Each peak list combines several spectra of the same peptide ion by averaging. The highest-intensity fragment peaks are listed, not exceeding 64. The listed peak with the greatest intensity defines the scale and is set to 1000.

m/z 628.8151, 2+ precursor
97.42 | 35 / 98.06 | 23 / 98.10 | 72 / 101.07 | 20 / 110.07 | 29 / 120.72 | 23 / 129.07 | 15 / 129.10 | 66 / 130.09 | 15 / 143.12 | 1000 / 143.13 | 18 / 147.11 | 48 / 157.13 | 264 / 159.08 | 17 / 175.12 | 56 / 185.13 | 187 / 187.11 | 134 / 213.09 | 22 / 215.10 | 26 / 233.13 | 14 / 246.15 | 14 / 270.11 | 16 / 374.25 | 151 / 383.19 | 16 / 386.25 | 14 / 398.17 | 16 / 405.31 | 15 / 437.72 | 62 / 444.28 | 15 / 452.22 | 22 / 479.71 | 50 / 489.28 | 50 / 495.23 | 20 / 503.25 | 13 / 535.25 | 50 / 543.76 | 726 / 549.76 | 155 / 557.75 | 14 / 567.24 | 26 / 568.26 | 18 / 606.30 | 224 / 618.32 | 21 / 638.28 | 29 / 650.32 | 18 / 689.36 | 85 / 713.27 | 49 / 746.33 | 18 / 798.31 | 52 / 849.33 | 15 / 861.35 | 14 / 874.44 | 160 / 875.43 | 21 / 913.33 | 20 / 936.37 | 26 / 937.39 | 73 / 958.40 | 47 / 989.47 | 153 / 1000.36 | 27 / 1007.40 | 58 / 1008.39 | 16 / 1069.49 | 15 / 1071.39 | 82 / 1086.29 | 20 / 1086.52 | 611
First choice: [Carbamidomethyl]-IPDGQAEDARK
ID confidence: 0.99
Mods: carbamidomethylation on the N-terminus; Calculated mass: 1255.6157 Da; Intensity explained: 64%; Source protein: Lactaldehyde dehydrogenase (aldA, P25553); Protein's organism: Escherichia coli; Stretches of unproven order: G4-Q5, A9-R10
Fragment ions:
101.07 → immonium Q
129.10 → y1-18
130.09 → y1-17
143.12 → a1
147.11 → y1
213.09 → PD internal
270.11 → PDG internal
374.25 → y3
383.19 → b3
398.17 → PDGQ internal
437.72 → y8^2
489.28 → y4
495.23 → y9^2
535.25 → y10-17^2
543.76 → y10^2
568.26 → b5
618.32 → y5
689.36 → y6
874.44 → y8
875.43 → y8 iso1
937.39 → b9-17
989.47 → y9
1069.49 → y10-17
1086.52 → y10

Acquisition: Sample species: Escherichia coli. Fragmentation was carried out by HCD.